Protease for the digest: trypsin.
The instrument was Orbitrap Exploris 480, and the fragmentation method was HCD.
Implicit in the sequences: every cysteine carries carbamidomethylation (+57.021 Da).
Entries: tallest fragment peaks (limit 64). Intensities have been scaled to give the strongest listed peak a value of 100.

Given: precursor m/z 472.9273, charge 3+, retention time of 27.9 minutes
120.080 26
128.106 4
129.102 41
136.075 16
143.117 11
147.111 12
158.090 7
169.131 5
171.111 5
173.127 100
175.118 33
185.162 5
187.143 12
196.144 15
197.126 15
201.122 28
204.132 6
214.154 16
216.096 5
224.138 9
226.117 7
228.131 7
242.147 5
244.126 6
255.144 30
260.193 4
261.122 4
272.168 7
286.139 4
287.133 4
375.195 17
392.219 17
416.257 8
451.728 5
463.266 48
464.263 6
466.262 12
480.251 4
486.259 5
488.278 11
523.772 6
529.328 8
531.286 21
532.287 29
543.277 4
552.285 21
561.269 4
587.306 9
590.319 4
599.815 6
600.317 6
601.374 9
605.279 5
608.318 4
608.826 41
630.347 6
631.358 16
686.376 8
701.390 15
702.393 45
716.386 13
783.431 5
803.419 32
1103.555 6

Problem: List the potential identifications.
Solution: TVIGDKSDLIAER
Probability: 99%
Other candidates: none in contention

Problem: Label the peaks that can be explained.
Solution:
143.12: IG-CO internal
158.09: y1-NH3
171.11: IG internal
173.13: a2
175.12: y1
201.12: b2
244.13: DK internal
286.14: IGD internal
287.13: y2-NH3
375.20: y3
466.26: y8++
486.26: b5
488.28: y4
523.77: y9++
543.28: y10-H2O++
552.29: y10++
599.82: y11-H2O++
600.32: y11-NH3++
601.37: y5
608.83: y11++
701.39: b7
716.39: y6
803.42: y7
1103.56: y10

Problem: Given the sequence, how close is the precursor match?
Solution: Since the calculated m/z is 472.9279, the error works out to -1.4 ppm.

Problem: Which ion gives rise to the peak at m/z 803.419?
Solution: That peak, m/z 803.419, is y7: the last 7 residues (SDLIAER), charge 1+.

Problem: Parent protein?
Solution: Vacuolar protein sorting-associated protein 33A (vps-33.1, P34260), residues 542 to 554.

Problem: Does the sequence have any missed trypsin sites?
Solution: Cleavage was missed after K6, for a total of 1.